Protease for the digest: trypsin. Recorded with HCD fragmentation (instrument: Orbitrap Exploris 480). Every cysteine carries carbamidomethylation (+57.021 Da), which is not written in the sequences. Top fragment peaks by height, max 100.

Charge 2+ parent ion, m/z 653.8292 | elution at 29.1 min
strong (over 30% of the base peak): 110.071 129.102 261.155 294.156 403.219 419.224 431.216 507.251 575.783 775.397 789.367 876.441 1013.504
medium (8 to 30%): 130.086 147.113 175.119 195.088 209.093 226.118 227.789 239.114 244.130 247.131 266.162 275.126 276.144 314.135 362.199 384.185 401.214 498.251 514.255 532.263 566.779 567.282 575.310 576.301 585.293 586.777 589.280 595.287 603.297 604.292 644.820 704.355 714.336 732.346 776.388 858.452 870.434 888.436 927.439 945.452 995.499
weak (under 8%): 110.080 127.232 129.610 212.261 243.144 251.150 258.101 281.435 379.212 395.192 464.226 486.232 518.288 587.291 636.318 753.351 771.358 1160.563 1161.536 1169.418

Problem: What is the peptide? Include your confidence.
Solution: VGHHTAEGVGTNK
Posterior probability: 99%

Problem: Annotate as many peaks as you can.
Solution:
110.071 imm H
294.156 b3
129.102 a2
1013.504 y10
876.441 y9
775.397 y8
419.224 y4
261.155 y2
575.783 y11++
403.219 a4
431.216 b4
789.367 b8
507.251 y10++
276.144 b3-H2O
644.820 parent-H2O++
995.499 y10-H2O
147.113 y1
888.436 b9
498.251 y10-H2O++
595.287 y12-H2O++
575.310 y6
604.292 y12++
704.355 y7
732.346 b7
130.086 y1-NH3
244.130 y2-NH3
195.088 internal-GH
945.452 b10
532.263 b5
275.126 internal-HH
567.282 y11-H2O++ 13C
566.779 y11-H2O++
714.336 b7-H2O
603.297 b6
266.162 a3
401.214 y4-H2O
927.439 b10-H2O
514.255 b5-H2O
247.131 internal-HH-CO
585.293 b6-H2O
362.199 y3
870.434 b9-H2O
239.114 internal-HT
1160.563 b12
243.144 y2-H2O
518.288 y5
771.358 b8-H2O
464.226 b10-H2O++
395.192 b8++

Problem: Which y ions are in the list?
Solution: y1, y2, y3, y4, y5, y6, y7, y8, y9, y10, y11 and y12.